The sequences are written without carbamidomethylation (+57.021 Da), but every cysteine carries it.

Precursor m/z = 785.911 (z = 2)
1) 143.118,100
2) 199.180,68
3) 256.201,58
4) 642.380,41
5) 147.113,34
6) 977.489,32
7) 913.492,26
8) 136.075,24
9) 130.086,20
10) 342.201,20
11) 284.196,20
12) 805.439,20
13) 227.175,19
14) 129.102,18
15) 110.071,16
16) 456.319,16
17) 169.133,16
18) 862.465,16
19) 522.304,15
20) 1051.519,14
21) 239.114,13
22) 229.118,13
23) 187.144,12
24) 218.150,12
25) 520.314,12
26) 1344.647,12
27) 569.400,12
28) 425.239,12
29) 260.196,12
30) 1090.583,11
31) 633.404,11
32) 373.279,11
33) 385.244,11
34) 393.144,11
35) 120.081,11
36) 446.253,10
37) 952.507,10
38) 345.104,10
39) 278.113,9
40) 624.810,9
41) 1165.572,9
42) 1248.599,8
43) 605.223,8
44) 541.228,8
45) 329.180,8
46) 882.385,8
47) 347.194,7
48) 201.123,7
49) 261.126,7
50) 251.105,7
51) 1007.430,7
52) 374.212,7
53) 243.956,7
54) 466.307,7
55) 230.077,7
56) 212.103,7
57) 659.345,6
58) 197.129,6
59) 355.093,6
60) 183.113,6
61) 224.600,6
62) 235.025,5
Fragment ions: 147.113 = y1 +K | 218.150 = y2 +A | 347.194 = y3 +E | 446.253 = y4 +V | 642.380 = y6 +PV | 805.439 = y7 +Y | 952.507 = y8 +F | 1344.647 = y11 +DYN | 227.175 = b2 +II | 342.201 = b3 +D | 129.102 = y1-H2O | 130.086 = y1-NH3 | 201.123 = y2-NH3 | 329.180 = y3-H2O | 199.180 = a2 | 425.239 = internal PVVE | 120.081 = immonium F | 136.075 = immonium Y
Plausible peptides: {"IIDYNFYPVVEAK": "99%"}
Modified residues: none; Share of listed intensity explained: 36%; Backbone bonds with an ion: 9 of 12; From protein: Ribonucleoside-diphosphate reductase (H312_00413, A0A059F5B9); Protein positions: 492-504; Taxon: Anncaliia algerae; Precursor neutral mass: 1569.807 Da; Stretches of unproven order: Y4-N5, P8-V9

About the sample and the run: This sample is of Anncaliia algerae origin. The study sought new polar tube proteins of the microsporidian Anncaliia algerae. Polar tubes were purified from germinated spores, and their proteins were extracted in three ways (total extract, SDS extract, and sequential SDS then DTT extract) and identified by LC-MS/MS. Experimental condition: material: purified polar tubes from germinated spores; extract: total extract: 2.5% SDS with 100 mM DTT. Protease: trypsin. Spectra were acquired by HCD fragmentation; the instrument was Q Exactive HF.